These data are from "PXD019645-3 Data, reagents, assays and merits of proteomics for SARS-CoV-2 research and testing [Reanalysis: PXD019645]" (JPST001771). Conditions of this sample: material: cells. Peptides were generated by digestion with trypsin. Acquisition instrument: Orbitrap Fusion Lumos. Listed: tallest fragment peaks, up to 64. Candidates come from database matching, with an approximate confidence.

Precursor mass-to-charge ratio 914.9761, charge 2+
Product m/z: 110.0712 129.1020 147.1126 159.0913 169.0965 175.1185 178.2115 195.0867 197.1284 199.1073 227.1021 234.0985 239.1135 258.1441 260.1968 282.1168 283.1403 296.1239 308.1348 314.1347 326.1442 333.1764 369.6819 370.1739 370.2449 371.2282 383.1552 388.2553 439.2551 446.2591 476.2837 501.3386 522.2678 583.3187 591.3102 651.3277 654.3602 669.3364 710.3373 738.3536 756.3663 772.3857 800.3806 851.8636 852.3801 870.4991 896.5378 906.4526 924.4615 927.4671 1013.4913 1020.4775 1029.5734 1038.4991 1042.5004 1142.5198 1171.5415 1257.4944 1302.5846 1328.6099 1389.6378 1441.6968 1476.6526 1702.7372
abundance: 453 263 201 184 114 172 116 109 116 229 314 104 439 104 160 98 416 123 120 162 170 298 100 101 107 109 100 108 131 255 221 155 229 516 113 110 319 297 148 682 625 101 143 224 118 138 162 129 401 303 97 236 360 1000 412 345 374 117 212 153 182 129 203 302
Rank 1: KEGEENIGGVEWLQIK
Reliability: 99%
Molecular formula: C81H129N21O27; Precursor mass error: +0.5 ppm; Explained intensity: 16%; Bonds covered: 7 of 15; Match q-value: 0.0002; Measured neutral mass: 1827.938 Da
Annotated peaks:
147.1126  y1
260.1968  y2
388.2553  y3
501.3386  y4
1029.5734  y9
258.1441  b2
800.3806  b7
1013.4913  b10
1328.6099  b12
1441.6968  b13
129.1020  y1-H2O
370.2449  y3-H2O
371.2282  y3-NH3
772.3857  a7
159.0913  immonium W